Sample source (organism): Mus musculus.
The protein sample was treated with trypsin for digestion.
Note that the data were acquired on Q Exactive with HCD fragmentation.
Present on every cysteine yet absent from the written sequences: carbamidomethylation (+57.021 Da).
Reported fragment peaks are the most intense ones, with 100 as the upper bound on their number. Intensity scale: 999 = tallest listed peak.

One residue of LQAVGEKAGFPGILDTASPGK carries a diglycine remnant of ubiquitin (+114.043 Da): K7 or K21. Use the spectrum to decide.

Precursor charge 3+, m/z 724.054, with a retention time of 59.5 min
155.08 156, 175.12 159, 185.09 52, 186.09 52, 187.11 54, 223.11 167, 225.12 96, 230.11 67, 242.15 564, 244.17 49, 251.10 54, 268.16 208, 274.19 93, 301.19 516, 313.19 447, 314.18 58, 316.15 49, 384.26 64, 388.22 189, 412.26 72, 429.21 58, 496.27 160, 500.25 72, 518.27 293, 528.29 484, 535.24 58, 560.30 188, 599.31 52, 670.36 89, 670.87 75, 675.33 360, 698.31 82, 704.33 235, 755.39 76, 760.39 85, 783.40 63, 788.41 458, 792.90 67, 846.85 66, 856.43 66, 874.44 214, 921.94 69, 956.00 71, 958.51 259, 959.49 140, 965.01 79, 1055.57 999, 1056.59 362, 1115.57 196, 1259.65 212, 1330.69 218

The peptide is LQAVGEK(+114.04)AGFPGILDTASPGK; the site is K7. The ions y3 at 301.19, y11^2 at 528.29 and y11 at 1055.57 fit K7 and not K21.

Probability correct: 99%
Interpreted peaks:
- 155.08: internal PG
- 185.09: internal SP
- 187.11: y2-17
- 225.12: b2-17
- 242.15: b2
- 268.16: internal PGI
- 301.19: y3
- 313.19: b3
- 384.26: a4
- 388.22: y4
- 412.26: b4
- 429.21: internal GEK(+114.04)
- 496.27: internal PGILD
- 500.25: internal GEK(+114.04)A
- 518.27: internal K(+114.04)AGF
- 528.29: y11^2
- 560.30: y6
- 675.33: y7
- 788.41: y8
- 956.00: y19-18^2
- 958.51: y10
- 965.01: y19^2
- 1055.57: y11
- 1115.57: b10
- 1259.65: y13
- 1330.69: y14